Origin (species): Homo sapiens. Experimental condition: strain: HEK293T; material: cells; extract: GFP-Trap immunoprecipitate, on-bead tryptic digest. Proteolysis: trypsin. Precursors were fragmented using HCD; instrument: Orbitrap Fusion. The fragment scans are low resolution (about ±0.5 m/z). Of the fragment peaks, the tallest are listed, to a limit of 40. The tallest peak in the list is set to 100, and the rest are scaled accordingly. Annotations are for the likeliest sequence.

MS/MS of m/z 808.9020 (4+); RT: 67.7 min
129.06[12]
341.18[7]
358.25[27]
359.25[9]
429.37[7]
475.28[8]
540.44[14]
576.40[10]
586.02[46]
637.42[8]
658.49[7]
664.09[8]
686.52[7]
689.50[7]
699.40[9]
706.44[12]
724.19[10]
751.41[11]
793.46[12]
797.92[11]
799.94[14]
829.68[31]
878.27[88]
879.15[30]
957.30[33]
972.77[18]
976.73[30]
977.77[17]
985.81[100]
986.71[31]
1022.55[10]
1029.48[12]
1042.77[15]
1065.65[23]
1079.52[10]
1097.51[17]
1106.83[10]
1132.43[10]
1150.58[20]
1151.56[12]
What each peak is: [(358.25, "y(3) +PNK"), (429.37, "y(4) +A"), (829.68, "y(16)++"), (878.27, "y(17)++ +P"), (586.02, "y(17)+++"), (957.30, "y(19)++ +GT"), (985.81, "y(20)++ +G"), (1029.48, "y(32)+++"), (475.28, "b(5)"), (1022.55, "b(10)"), (1079.52, "b(11) +G"), (540.44, "b(11)++"), (1150.58, "b(12) +A"), (129.06, "y(1)-H2O"), (341.18, "y(3)-NH3"), (976.73, "y(20)-H2O++"), (1132.43, "b(12)-H2O"), (576.40, "y(5) or b(6)"), (359.25, "y(3) iso1"), (1151.56, "b(12) iso1")]
Likeliest peptide: FGQAATM[Oxidation]EGIGAIGGTPPAFNRAAPGAEFAPNK
ID confidence: probable, 90%
Mods: oxidation on M7; Error: +0.5 ppm; Cleavages seen: 11 of 32; Stretches of unproven order: G2-A5, T6-I10, G15-T16, P18-F29, P31-K33